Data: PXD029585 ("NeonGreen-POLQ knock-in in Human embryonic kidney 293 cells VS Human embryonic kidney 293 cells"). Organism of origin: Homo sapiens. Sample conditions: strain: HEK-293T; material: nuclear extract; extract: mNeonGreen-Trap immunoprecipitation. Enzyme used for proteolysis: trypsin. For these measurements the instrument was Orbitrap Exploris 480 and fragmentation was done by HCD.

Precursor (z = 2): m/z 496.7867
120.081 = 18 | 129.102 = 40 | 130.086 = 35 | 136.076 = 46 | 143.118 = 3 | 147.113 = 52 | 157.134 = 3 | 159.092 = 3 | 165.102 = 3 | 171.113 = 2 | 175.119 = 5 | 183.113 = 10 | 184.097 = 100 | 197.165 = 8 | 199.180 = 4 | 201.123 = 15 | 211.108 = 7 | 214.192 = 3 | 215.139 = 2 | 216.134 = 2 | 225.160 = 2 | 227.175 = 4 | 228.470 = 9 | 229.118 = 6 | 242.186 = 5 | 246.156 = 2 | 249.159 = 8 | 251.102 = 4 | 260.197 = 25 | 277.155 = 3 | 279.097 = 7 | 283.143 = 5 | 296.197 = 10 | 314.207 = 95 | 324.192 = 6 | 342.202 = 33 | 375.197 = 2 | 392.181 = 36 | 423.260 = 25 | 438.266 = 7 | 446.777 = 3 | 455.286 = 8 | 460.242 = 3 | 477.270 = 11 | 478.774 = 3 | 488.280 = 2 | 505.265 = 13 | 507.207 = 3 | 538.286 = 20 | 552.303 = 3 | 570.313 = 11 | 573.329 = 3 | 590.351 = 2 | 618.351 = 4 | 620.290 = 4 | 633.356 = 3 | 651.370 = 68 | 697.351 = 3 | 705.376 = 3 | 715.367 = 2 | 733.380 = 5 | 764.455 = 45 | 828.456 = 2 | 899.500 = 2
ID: DLLIEVYK - high
Monoisotopic mass: 991.5590 Da | Precursor mass error: -0.2 ppm | Matched intensity: 61% | Bond coverage: 4 of 7 | From protein: Cyclic AMP-dependent transcription factor ATF-5 (ATF5, Q9Y2D1) | Species: Homo sapiens | Measured neutral mass: 991.559 Da
Annotation:
- y1 +K, 147.113
- y4 +EVY, 538.286
- y5 +I, 651.370
- y6 +L, 764.455
- b2 +DL, 229.118
- b3 +L, 342.202
- b4 +I, 455.286
- y1-H2O, 129.102
- y1-NH3, 130.086
- y5-H2O, 633.356
- b2-H2O, 211.108
- b3-H2O, 324.192
- b7-H2O, 828.456
- a2, 201.123
- a3, 314.207
- internal-LL-CO, 199.180
- internal-LL, 227.175
- internal-EVY, 392.181
- internal-IEVY, 505.265
- immonium Y, 136.076